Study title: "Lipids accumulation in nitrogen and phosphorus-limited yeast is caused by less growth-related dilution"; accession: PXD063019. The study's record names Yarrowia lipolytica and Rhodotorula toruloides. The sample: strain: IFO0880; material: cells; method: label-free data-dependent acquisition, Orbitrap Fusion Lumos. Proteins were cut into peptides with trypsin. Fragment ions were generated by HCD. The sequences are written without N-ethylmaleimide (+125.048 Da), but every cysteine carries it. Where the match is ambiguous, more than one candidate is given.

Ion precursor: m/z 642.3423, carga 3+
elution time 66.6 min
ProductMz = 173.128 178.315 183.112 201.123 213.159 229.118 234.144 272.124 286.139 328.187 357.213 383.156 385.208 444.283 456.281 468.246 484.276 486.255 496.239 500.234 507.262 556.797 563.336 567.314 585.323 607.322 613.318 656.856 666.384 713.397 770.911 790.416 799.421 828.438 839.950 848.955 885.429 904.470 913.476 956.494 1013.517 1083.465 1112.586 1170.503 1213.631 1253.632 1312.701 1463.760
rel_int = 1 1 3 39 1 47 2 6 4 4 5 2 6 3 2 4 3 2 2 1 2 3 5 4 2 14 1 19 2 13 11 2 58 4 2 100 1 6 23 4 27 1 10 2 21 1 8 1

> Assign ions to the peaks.
y2 +SK 234.144
y4 +PL 444.283
y6 +CR 828.438
y7 +Q 956.494
y8 +G 1013.517
y8(2+) 507.262
y9 +V 1112.586
y9(2+) 556.797
y10 +T 1213.631
y10(2+) 607.322
y11 +V 1312.701
y11(2+) 656.856
y12(2+) +I 713.397
y13(2+) +D 770.911
y14(2+) +G 799.421
y15(2+) +V 848.955
y16(2+) +E 913.476
b2 +VE 229.118
b3 +V 328.187
b4 +G 385.208
b5 +D 500.234
b6 +I 613.318
y14-H2O(2+) 790.416
y15-H2O(2+) 839.950
y16-H2O(2+) 904.470
a2 201.123
a4 357.213
a6 585.323
int(IV) 213.159
int(VGD) 272.124
int(EVG) 286.139

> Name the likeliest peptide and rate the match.
VEVGDIVTVGQCRPLSK, 99%

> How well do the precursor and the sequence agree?
Compared with the calculated m/z (642.3435), the error amounts to -1.9 ppm.

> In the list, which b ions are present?
b2, b3, b4, b5 and b6.